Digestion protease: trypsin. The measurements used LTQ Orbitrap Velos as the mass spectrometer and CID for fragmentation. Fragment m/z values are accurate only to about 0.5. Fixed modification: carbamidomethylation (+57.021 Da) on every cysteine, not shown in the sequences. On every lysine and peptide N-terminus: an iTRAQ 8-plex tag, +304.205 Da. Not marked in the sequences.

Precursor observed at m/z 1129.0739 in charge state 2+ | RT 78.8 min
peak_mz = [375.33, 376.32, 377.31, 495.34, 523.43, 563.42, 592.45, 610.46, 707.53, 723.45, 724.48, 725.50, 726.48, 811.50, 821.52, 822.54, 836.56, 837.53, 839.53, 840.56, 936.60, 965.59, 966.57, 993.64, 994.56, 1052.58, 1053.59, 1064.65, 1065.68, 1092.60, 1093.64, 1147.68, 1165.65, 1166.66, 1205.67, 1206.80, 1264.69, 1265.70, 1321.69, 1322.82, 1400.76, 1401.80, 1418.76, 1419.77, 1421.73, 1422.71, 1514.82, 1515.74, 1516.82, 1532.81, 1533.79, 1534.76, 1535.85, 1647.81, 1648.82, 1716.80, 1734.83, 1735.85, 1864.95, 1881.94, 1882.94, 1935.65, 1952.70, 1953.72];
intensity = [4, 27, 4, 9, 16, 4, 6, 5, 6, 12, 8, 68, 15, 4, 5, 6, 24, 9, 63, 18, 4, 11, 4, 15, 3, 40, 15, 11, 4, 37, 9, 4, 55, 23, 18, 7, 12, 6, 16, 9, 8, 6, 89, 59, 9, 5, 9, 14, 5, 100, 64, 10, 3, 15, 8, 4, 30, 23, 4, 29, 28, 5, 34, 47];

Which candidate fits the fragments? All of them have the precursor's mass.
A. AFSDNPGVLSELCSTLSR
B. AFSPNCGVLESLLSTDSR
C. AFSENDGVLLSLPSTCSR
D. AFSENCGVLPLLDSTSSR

A, namely AFSDNPGVLSELCSTLSR.

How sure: 99%
Matched peaks: 1532.81 y(14), 1418.76 y(13), 725.50 b(4), 1533.79 y(14) iso1, 839.53 b(5), 1419.77 y(13) iso1, 1165.65 y(10), 1052.58 y(9), 1092.60 b(8), 1734.83 y(16), 1881.94 y(17), 376.32 b(1), 836.56 y(7), 1166.66 y(10) iso1, 1735.85 y(16) iso1, 1205.67 b(9), 840.56 b(5) iso1, 1321.69 y(12), 523.43 b(2), 1053.59 y(9) iso1, 726.48 b(4) iso1, 993.64 b(7), 1647.81 y(15), 1515.74 y(14)-NH3, 1264.69 y(11), 723.45 y(6), 1064.65 a(8), 965.59 y(8) or a(7), 495.34 a(2), 1093.64 b(8) iso1, 1322.82 y(12) iso1, 837.53 y(7) iso1, 1514.82 y(14)-H2O, 1421.73 b(11), 1648.82 y(15) iso1, 1400.76 y(13)-H2O, 1206.80 b(9) iso1, 822.54 b(5)-NH3, 707.53 b(4)-H2O, 592.45 b(3)-H2O, 1265.70 y(11) iso1, 610.46 b(3), 1422.71 b(11) iso1, 821.52 b(5)-H2O, 375.33 y(3), 1716.80 y(16)-H2O, 1147.68 y(10)-H2O, 563.42 y(5), 936.60 b(6), 811.50 a(5), 377.31 b(1) iso1, 994.56 b(7) iso1